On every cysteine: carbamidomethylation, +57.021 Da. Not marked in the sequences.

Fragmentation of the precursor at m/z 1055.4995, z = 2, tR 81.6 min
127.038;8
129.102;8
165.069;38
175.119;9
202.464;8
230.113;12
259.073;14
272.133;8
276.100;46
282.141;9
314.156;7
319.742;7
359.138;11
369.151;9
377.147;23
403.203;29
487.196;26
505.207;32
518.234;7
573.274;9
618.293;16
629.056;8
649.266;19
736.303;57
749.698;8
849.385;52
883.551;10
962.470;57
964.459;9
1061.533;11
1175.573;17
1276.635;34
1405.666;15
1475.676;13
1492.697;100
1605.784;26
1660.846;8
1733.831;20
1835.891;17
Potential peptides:
#1 M[Oxidation]QTQISETNVILSMDNNR: 0.99
Molecular formula: C84H144N26O33S2; Matched intensity: 80%; Bond coverage: 15 of 17; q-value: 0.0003; Protein match: Keratin, type II cytoskeletal 1 (KRT1, P04264); Neutral mass: 2108.984 Da; Specificity: one end was not made by the enzyme
Annotated peaks:
- 175.119: y1
- 230.113: QT internal
- 259.073: b2-NH3
- 272.133: y2-NH3
- 276.100: b2
- 359.138: b3-H2O
- 377.147: b3
- 403.203: y3
- 487.196: b4-H2O
- 505.207: b4
- 518.234: y4
- 618.293: b5
- 649.266: y5
- 736.303: y6
- 849.385: y7
- 962.470: y8
- 1061.533: y9
- 1175.573: y10
- 1276.635: y11
- 1405.666: y12
- 1475.676: y13-NH3
- 1492.697: y13
- 1605.784: y14
- 1733.831: y15

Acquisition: The sample originates from Homo sapiens. The peptides come from proteins digested with trypsin. Spectra were recorded on Q Exactive HF using HCD fragmentation.